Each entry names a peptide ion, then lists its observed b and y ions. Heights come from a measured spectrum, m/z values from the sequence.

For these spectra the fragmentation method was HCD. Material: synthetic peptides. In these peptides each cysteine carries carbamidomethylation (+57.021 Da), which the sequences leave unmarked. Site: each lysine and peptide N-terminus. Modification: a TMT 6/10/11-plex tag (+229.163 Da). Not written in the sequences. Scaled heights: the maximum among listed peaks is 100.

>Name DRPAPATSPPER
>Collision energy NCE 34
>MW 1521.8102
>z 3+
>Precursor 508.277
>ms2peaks
m/z:175.119 rel_int:100.0 assignment:y1
m/z:249.637 rel_int:13.0 assignment:y4^2
m/z:251.153 rel_int:26.0 assignment:b2^2
m/z:293.153 rel_int:3.0 assignment:y5^2
m/z:335.198 rel_int:19.0 assignment:b4^2
m/z:345.197 rel_int:11.0 assignment:b1
m/z:383.724 rel_int:4.0 assignment:b5^2
m/z:401.214 rel_int:7.0 assignment:y3
m/z:419.243 rel_int:10.0 assignment:b6^2
m/z:427.722 rel_int:12.0 assignment:y8^2
m/z:463.241 rel_int:2.0 assignment:y9^2
m/z:469.766 rel_int:15.0 assignment:b7^2
m/z:498.267 rel_int:39.0 assignment:y4
m/z:501.298 rel_int:6.0 assignment:b2
m/z:513.282 rel_int:62.0 assignment:b8^2
m/z:561.809 rel_int:4.0 assignment:b9^2
m/z:585.299 rel_int:13.0 assignment:y5
m/z:589.817 rel_int:7.0 assignment:y11^2
m/z:610.335 rel_int:2.0 assignment:b10^2
m/z:669.388 rel_int:1.0 assignment:b4
m/z:674.857 rel_int:26.0 assignment:b11^2
m/z:686.347 rel_int:13.0 assignment:y6
m/z:757.384 rel_int:6.0 assignment:y7
m/z:854.437 rel_int:12.0 assignment:y8
m/z:938.526 rel_int:1.0 assignment:b7
m/z:1022.527 rel_int:5.0 assignment:y10
m/z:1025.558 rel_int:2.0 assignment:b8

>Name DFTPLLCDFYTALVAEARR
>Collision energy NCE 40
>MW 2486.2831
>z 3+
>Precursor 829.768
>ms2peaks
m/z:175.119 rel_int:47.0 assignment:y1
m/z:201.632 rel_int:8.0 assignment:y3^2
m/z:266.154 rel_int:1.0 assignment:y4^2
m/z:301.672 rel_int:3.0 assignment:y5^2
m/z:331.220 rel_int:2.0 assignment:y2
m/z:345.197 rel_int:33.0 assignment:b1
m/z:351.206 rel_int:3.0 assignment:y6^2
m/z:402.257 rel_int:11.0 assignment:y3
m/z:407.748 rel_int:4.0 assignment:y7^2
m/z:443.267 rel_int:4.0 assignment:y8^2
m/z:492.266 rel_int:28.0 assignment:b2
m/z:493.791 rel_int:7.0 assignment:y9^2
m/z:531.300 rel_int:3.0 assignment:y4
m/z:593.313 rel_int:100.0 assignment:b3
m/z:602.337 rel_int:11.0 assignment:y5
m/z:648.857 rel_int:19.0 assignment:y11^2
m/z:690.366 rel_int:5.0 assignment:b4
m/z:701.405 rel_int:11.0 assignment:y6
m/z:803.450 rel_int:97.0 assignment:b5
m/z:814.489 rel_int:8.0 assignment:y7
m/z:842.927 rel_int:2.0 assignment:y14^2
m/z:885.526 rel_int:10.0 assignment:y8
m/z:916.534 rel_int:41.0 assignment:b6
m/z:947.996 rel_int:7.0 assignment:y16^2
m/z:986.574 rel_int:14.0 assignment:y9
m/z:998.520 rel_int:1.0 assignment:y17^2
m/z:1072.054 rel_int:3.0 assignment:y18^2
m/z:1076.565 rel_int:4.0 assignment:b7
m/z:1149.637 rel_int:6.0 assignment:y10
m/z:1157.093 rel_int:2.0 assignment:b18^2
m/z:1191.592 rel_int:37.0 assignment:b8
m/z:1296.706 rel_int:5.0 assignment:y11
m/z:1338.660 rel_int:6.0 assignment:b9
m/z:1571.763 rel_int:2.0 assignment:y13

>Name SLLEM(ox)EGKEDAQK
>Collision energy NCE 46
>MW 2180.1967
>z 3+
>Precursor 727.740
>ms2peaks
m/z:317.202 rel_int:100.0 assignment:b1
m/z:376.276 rel_int:43.0 assignment:y1
m/z:430.286 rel_int:82.0 assignment:b2
m/z:504.334 rel_int:16.0 assignment:y2
m/z:543.370 rel_int:46.0 assignment:b3
m/z:575.371 rel_int:47.0 assignment:y3
m/z:588.853 rel_int:2.0 assignment:y6^2
m/z:617.364 rel_int:8.0 assignment:y7^2
m/z:672.413 rel_int:34.0 assignment:b4
m/z:681.885 rel_int:3.0 assignment:y8^2
m/z:690.398 rel_int:13.0 assignment:y4
m/z:819.448 rel_int:9.0 assignment:b5
m/z:876.466 rel_int:2.0 assignment:y11^2